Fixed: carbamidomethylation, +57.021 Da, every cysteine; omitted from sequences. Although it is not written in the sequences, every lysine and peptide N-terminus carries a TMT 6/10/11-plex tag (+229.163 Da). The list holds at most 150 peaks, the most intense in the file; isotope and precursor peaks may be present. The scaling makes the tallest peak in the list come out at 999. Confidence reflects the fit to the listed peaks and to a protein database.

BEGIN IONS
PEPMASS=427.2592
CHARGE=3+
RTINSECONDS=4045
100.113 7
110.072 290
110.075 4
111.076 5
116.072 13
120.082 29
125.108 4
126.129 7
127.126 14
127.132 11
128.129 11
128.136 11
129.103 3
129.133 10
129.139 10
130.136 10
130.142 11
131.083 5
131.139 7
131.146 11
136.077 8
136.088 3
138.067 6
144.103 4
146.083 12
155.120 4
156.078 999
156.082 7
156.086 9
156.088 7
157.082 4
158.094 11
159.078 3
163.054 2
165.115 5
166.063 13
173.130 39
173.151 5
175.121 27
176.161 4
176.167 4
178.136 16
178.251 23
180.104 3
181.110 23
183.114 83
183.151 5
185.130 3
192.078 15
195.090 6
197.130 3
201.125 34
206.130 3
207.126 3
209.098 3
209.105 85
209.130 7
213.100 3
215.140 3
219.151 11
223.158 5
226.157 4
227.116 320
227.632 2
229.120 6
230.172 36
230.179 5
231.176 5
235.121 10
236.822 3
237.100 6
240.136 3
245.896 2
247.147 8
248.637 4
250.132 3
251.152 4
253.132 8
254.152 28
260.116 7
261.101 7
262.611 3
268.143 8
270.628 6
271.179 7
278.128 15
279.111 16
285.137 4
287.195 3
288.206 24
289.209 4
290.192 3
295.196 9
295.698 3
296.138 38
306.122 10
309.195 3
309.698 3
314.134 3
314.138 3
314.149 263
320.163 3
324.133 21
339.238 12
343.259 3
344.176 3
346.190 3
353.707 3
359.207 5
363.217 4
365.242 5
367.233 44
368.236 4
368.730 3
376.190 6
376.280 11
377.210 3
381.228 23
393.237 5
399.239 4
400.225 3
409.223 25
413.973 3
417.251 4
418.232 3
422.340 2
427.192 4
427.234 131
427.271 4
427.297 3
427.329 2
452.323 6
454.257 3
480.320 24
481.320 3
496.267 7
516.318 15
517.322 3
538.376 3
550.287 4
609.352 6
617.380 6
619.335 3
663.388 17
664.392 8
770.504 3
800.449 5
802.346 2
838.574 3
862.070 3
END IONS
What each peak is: 175.121 y1, 288.206 y2, 417.251 y3, 209.130 y3++, 516.318 y4, 663.388 y5, 800.449 y6, 367.233 b1, 480.320 b2, 617.380 b3, 309.195 b3++, 158.094 y1-NH3, 271.179 y2-NH3, 399.239 y3-H2O, 400.225 y3-NH3, 339.238 a1, 452.323 a2, 110.072 Imm-H, 120.082 Imm-F, 230.172 cleaved tag, 126.129 tag reporter, 127.126 tag reporter, 127.132 tag reporter, 128.129 tag reporter, 128.136 tag reporter, 129.133 tag reporter, 129.139 tag reporter, 130.136 tag reporter, 130.142 tag reporter, 131.139 tag reporter, 131.146 tag reporter, 111.076 Imm-H M+1, 231.176 cleaved tag M+1, 289.209 y2 M+1, 368.236 b1 M+1, 481.320 b2 M+1, 517.322 y4 M+1, 664.392 y5 M+1
Top hit: HIHFVEIR, very strong
Chemical formula: C57[13C]4H95N16[15N]O13
Explained intensity: 21%
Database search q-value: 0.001
Organism: Desulfitobacterium hafniense

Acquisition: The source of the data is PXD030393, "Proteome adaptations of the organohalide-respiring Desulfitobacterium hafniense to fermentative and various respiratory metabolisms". The analysed material came from Desulfitobacterium hafniense DCB-2. The sample: strain: DCB-2; material: cells; extract: OFF-Gel peptide fraction; fraction: 10. Digestion enzyme: trypsin. The instrument in this experiment was Orbitrap Fusion Lumos; ions were fragmented by HCD.